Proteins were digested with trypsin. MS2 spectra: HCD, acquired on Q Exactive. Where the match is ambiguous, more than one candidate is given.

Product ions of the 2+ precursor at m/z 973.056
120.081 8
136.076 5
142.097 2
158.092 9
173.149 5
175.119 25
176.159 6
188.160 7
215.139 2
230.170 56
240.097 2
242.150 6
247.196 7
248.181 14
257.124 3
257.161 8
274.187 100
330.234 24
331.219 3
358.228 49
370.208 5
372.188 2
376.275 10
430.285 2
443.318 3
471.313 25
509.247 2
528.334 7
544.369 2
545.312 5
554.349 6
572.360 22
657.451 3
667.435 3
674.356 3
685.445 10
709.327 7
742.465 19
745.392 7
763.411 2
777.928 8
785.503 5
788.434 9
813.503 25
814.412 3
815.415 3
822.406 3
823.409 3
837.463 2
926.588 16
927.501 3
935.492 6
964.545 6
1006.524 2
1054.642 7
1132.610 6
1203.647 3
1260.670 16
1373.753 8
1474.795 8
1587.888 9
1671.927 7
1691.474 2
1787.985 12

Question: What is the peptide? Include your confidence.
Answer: {"(tmt)-QLTLGALQQFNLDVR": 0.99}

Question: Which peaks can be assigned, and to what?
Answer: immonium F = 120.081; y1-NH3 = 158.092; y1 = 175.119; int LT = 215.139; intact tag = 230.170; int LQ = 242.150; int QQ = 257.124; y2-NH3 = 257.161; y2 = 274.187; a1 = 330.234; b1 = 358.228; int LQQ = 370.208; y3-NH3 = 372.188; a2 = 443.318; b2 = 471.313; a3 = 544.369; b3-H2O = 554.349; b3 = 572.360; a4 = 657.451; b4-H2O = 667.435; b4 = 685.445; b5 = 742.465; y6-H2O = 745.392; y6 = 763.411; a6 = 785.503; b6 = 813.503; b7 = 926.588; parent-NH3++ = 964.545; b8 = 1054.642; y9 = 1132.610; y10 = 1203.647; y11 = 1260.670; y12 = 1373.753; y13 = 1474.795; y14 = 1587.888; b13 = 1671.927

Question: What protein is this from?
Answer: Exocyst complex component 6B (EXOC6B, Q9Y2D4), residues 690 to 704.

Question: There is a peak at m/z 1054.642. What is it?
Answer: The peak at m/z 1054.642 is b8: the first 8 residues (QLTLGALQ), charge 1+.

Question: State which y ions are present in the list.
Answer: y1, y2, y6, y9, y10, y11, y12, y13 and y14.

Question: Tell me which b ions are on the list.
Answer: b1, b2, b3, b4, b5, b6, b7, b8 and b13.